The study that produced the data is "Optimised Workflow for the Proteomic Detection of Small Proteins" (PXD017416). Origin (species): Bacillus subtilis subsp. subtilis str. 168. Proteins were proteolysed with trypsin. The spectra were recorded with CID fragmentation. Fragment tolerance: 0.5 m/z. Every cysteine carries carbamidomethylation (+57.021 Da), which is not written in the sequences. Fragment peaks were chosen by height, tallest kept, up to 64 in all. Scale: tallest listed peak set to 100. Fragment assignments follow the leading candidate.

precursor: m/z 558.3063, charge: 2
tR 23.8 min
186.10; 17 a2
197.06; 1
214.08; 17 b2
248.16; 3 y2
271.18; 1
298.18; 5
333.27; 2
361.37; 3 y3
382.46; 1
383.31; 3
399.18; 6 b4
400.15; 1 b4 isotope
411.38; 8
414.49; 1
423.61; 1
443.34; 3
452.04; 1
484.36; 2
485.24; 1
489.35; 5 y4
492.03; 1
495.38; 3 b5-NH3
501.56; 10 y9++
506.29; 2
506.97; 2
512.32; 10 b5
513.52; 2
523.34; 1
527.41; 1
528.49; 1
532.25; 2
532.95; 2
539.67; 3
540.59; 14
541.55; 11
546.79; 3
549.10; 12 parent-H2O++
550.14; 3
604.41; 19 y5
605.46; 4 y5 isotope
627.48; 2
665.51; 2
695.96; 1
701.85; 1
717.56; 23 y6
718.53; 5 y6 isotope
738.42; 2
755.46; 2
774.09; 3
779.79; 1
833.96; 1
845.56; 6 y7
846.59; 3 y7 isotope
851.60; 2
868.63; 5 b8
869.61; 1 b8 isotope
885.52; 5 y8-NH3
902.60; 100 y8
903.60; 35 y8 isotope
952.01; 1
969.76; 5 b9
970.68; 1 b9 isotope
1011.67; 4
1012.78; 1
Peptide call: NVGQIDQITK
Confidence: 0.99
Elemental formula: C47H82N14O17
Species: Bacillus subtilis